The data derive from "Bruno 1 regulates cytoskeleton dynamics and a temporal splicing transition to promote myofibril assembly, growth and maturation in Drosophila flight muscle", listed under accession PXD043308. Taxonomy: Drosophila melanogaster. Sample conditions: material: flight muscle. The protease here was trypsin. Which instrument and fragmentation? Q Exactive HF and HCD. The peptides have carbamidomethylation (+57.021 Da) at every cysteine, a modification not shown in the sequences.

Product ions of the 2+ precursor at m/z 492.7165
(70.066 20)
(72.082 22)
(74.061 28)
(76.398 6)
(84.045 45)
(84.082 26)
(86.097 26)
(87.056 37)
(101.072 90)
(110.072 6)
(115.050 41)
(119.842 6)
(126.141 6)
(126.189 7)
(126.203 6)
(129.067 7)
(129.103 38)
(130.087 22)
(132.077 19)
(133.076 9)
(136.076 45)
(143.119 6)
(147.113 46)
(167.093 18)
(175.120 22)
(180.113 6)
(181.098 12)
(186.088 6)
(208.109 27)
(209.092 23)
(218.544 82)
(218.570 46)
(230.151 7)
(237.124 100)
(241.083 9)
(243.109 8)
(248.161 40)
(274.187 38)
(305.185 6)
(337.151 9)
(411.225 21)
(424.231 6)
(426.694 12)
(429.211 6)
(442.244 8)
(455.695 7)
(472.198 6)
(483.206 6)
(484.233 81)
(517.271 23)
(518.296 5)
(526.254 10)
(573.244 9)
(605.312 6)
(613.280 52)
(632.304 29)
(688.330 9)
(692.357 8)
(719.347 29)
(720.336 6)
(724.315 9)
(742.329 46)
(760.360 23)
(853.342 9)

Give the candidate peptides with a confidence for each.
GGQESDYTK (confident, 99%)

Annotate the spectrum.
74.061 is immonium T, 84.045 is immonium E-H2O, 84.082 is immonium K-NH3, 87.056 is a2, 101.072 is immonium Q, 115.050 is b2, 129.103 is y1-H2O, 130.087 is y1-NH3, 136.076 is immonium Y, 147.113 is y1, 230.151 is y2-H2O, 243.109 is b3, 248.161 is y2, 411.225 is y3, 426.694 is y7-H2O^2, 455.695 is y8-NH3^2, 526.254 is y4, 613.280 is y5, 724.315 is y6-H2O, 742.329 is y6

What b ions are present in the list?
b2 and b3.

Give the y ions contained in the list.
y1, y2, y3, y4, y5 and y6.

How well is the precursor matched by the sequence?
From the calculated m/z, 492.7171, an error of -1.2 ppm follows.

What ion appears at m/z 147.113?
The ion y1 accounts for m/z 147.113: the last residue (K), charge 1+.